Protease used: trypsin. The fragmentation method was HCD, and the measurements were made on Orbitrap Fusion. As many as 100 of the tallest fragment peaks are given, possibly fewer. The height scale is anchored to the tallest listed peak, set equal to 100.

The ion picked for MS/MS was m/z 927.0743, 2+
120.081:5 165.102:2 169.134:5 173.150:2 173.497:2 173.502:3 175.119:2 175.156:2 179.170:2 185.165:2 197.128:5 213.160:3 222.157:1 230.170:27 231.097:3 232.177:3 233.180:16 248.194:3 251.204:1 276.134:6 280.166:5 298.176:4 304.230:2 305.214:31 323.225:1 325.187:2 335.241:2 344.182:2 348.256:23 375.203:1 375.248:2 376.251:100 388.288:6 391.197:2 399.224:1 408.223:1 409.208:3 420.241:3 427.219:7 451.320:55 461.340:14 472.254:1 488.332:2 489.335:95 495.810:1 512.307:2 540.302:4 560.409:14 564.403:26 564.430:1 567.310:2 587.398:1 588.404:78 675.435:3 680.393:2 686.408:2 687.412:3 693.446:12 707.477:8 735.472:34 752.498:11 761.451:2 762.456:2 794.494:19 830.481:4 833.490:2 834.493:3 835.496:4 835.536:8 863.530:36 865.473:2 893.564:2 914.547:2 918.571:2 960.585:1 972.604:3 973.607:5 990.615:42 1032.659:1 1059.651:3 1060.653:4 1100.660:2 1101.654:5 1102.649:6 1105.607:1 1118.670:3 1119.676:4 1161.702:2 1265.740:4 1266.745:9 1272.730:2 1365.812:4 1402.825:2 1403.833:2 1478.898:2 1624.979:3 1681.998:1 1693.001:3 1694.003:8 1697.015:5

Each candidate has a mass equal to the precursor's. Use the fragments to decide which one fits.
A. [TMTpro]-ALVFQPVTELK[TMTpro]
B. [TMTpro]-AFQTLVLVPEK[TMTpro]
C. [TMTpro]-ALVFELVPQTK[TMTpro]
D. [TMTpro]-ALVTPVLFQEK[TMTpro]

A; [TMTpro]-ALVFQPVTELK[TMTpro].

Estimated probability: 99%
Labelled peaks: 451.32 [y1] | 564.40 [y2] | 693.45 [y3] | 794.49 [y4] | 893.56 [y5] | 990.62 [y6] | 495.81 [y6 2+] | 1118.67 [y7] | 1265.74 [y8] | 376.25 [b1] | 489.34 [b2] | 588.40 [b3] | 735.47 [b4] | 863.53 [b5] | 960.59 [b6] | 1059.65 [b7] | 1402.83 [b10] | 675.44 [y3-H2O] | 972.60 [y6-H2O] | 1100.66 [y7-H2O] | 1101.65 [y7-NH3] | 348.26 [a1] | 461.34 [a2] | 560.41 [a3] | 707.48 [a4] | 835.54 [a5] | 169.13 [internal-PV-CO] | 185.17 [internal-LV-CO] | 197.13 [internal-PV] | 213.16 [internal-LV] | 231.10 [internal-TE] | 276.13 [internal-FQ] | 280.17 [internal-PVT-H2O] | 298.18 [internal-PVT] | 325.19 [internal-QPV] | 344.18 [internal-TEL] | 375.20 [internal-VFQ] | 427.22 [internal-PVTE] | 472.25 [internal-VFQP] | 540.30 [internal-PVTEL] | 120.08 [immonium F] | 305.21 [whole tag] | 1102.65 [y7-NH3 iso1] | 1119.68 [y7 iso1] | 1403.83 [b10 iso1]